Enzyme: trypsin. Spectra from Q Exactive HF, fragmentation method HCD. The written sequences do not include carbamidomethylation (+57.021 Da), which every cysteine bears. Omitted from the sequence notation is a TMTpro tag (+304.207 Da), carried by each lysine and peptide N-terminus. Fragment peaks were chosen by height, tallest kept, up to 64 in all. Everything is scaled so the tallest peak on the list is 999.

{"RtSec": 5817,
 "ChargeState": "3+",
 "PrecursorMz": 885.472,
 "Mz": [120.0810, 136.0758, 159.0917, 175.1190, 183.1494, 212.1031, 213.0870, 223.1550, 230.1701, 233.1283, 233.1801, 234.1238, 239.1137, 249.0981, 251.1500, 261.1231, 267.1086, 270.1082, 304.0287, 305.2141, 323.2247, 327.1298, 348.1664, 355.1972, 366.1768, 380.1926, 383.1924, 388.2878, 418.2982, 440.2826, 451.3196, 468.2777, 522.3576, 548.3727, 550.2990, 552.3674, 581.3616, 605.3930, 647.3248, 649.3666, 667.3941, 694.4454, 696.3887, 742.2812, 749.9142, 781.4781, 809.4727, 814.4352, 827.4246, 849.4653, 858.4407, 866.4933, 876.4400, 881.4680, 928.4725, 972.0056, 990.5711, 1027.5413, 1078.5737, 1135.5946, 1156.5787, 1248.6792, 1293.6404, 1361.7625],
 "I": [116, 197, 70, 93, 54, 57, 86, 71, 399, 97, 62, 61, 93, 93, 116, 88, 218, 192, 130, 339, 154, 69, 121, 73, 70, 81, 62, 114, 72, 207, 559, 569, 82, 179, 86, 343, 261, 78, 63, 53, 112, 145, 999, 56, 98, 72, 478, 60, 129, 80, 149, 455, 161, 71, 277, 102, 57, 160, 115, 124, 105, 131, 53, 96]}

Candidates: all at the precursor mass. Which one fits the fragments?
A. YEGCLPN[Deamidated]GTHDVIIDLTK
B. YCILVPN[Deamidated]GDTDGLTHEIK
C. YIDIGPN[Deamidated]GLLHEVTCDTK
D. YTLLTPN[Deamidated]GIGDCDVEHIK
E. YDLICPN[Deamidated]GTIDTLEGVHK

The answer is C, YIDIGPN[Deamidated]GLLHEVTCDTK.

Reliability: 95%
Peak annotations: 136.0758: imm Y | 213.0870: internal PN[Deamidated] | 223.1550: internal LH-CO | 239.1137: internal HE-CO | 249.0981: internal HE-H2O | 251.1500: internal LH | 267.1086: internal HE | 270.1082: internal GPN[Deamidated] | 305.2141: intact tag | 327.1298: internal GPN[Deamidated]G | 348.1664: internal HEV-H2O | 366.1768: internal HEV | 380.1926: internal LHE | 383.1924: internal DIGP | 440.2826: a(1) | 451.3196: y(1) | 468.2777: b(1) | 552.3674: y(2) | 581.3616: b(2) | 647.3248: y(8)++ | 667.3941: y(3) | 696.3887: b(3) | 749.9142: b(11)++ | 781.4781: a(4) | 809.4727: b(4) | 814.4352: b(12)++ | 827.4246: y(4) | 866.4933: b(5) | 928.4725: y(5) | 1027.5413: y(6) | 1078.5737: b(7) | 1135.5946: b(8) | 1156.5787: y(7) | 1248.6792: b(9) | 1293.6404: y(8) | 1361.7625: b(10)